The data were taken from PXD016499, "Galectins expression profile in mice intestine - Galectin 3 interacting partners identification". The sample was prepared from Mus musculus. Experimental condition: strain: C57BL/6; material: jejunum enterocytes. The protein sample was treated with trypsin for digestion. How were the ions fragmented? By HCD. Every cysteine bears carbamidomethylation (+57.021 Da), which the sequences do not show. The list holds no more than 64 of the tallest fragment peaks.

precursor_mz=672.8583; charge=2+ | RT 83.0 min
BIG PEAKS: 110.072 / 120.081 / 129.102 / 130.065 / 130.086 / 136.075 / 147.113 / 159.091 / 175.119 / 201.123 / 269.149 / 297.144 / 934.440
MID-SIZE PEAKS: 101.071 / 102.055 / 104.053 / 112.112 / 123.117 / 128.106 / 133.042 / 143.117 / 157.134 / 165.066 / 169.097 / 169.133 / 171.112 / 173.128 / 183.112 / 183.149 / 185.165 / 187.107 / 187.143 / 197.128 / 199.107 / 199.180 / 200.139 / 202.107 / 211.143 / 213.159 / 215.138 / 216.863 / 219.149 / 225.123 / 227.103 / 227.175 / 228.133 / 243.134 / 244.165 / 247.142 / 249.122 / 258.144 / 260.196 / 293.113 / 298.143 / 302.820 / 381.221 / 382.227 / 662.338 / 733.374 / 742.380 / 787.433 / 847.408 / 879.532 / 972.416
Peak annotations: 147.113 y1+, 260.196 y2+, 972.416 b8+, 129.102 y1-H2O+, 130.086 y1-NH3+, 101.071 immonium Q, 102.055 immonium E, 104.053 immonium M
Sequence: [Gln->pyro-Glu]-QTMEELKELLK (prob. 50%); EILPGTFNPMPK as its M+1 isotope (prob. 5%)
The fragments do not clearly separate these candidates.